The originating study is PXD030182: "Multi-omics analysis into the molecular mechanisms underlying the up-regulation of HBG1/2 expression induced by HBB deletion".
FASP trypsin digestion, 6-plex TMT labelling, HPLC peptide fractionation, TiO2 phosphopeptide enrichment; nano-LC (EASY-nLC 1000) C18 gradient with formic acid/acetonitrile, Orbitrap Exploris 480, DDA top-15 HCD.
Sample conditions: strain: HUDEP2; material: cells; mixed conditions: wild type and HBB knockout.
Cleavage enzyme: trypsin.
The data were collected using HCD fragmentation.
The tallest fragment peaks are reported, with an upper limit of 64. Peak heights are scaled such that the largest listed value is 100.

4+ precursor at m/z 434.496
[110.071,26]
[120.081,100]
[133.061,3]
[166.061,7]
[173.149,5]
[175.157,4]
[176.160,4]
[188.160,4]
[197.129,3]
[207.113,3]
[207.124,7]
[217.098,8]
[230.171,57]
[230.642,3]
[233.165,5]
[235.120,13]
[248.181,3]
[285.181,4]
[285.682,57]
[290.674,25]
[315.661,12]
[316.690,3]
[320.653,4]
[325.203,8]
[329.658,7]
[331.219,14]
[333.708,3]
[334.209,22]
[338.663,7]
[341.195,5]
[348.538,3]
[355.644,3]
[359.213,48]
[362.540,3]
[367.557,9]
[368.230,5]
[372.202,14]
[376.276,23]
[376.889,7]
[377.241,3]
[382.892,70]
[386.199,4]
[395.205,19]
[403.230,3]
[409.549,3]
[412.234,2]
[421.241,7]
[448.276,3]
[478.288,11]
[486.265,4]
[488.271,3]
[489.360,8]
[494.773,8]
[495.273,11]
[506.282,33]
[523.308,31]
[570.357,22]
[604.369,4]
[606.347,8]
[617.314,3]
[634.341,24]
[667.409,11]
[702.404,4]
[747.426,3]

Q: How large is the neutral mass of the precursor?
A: 1733.955 Da, where the mass equals 4 times (m/z − 1.00728).

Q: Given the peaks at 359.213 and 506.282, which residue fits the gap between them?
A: The difference is 147.069, which corresponds to phenylalanine (F), residue mass 147.068.

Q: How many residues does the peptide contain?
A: It contains 11 residues.

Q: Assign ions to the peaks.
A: {"y1": 376.276, "y3": 570.357, "y3^2+": 285.682, "y4": 667.409, "y4^2+": 334.209, "y6^2+": 421.241, "y7^2+": 494.773, "b1": 359.213, "b2": 506.282, "b3": 634.341, "b4": 747.426, "y6-H2O^2+": 412.234, "y7-NH3^2+": 486.265, "b2-H2O": 488.271, "b3-NH3": 617.314, "a1": 331.219, "a2": 478.288, "a3": 606.347, "int(PH-CO)": 207.124, "int(PH)": 235.120, "imm(H)": 110.071, "imm(F)": 120.081, "cleaved tag": 230.171}

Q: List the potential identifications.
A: [TMT6plex]-EFQLFSSPHGK[TMT6plex]
Probability: 99%

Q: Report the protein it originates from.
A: Serotransferrin (TF, P02787), residues 300 to 310.

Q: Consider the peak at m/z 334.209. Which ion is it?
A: Ion y4^2+ is the peak at m/z 334.209: the last 4 residues (PHGK), charge 2+.

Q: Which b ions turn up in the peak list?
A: b1, b2, b3 and b4.

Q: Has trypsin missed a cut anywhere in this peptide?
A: Zero missed sites.